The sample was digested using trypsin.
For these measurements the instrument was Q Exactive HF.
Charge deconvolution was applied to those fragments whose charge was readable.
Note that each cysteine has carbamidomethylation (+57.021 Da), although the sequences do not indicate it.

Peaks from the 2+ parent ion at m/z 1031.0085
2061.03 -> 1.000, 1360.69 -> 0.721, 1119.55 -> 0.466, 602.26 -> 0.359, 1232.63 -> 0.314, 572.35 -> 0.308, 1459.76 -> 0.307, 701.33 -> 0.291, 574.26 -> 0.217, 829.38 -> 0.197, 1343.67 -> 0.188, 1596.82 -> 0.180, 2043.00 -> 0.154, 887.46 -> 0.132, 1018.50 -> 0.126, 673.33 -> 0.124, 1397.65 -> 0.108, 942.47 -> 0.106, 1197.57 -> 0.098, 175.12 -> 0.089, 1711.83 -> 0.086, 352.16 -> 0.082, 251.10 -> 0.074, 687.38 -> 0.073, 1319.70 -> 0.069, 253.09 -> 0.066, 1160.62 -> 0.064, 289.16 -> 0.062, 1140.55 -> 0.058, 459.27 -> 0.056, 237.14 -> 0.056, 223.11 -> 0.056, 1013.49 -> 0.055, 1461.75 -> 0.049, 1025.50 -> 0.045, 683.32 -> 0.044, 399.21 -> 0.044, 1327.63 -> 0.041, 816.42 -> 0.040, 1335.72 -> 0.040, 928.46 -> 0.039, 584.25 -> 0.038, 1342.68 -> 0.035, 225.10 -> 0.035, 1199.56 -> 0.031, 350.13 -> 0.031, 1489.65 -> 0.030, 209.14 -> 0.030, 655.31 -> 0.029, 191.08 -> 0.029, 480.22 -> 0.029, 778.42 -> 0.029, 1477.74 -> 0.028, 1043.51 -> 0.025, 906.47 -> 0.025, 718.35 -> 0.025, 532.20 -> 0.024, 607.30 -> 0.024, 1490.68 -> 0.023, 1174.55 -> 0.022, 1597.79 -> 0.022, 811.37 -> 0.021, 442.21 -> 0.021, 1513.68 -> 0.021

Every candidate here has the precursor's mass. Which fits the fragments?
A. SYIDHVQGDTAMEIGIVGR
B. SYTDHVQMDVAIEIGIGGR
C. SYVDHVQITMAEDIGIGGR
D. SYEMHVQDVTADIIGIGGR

Candidate C.

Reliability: very high
Interpreted peaks: 175.12 = y1, 289.16 = y3, 459.27 = y5, 572.35 = y6, 687.38 = y7, 816.42 = y8, 887.46 = y9, 1018.50 = y10, 1119.55 = y11, 1232.63 = y12, 1360.69 = y13, 1459.76 = y14, 1596.82 = y15, 1711.83 = y16, 251.10 = b2, 602.26 = b5, 701.33 = b6, 829.38 = b7, 942.47 = b8, 1043.51 = b9, 1174.55 = b10, 1489.65 = b13, 1342.68 = y13-H2O, 1343.67 = y13-NH3, 584.25 = b5-H2O, 683.32 = b6-H2O, 811.37 = b7-H2O, 1025.50 = b9-H2O, 223.11 = a2, 574.26 = a5, 673.33 = a6, 209.14 = int. HV-CO, 225.10 = int. DH-CO, 237.14 = int. HV, 253.09 = int. DH, 352.16 = int. VDH, 480.22 = int. DHVQ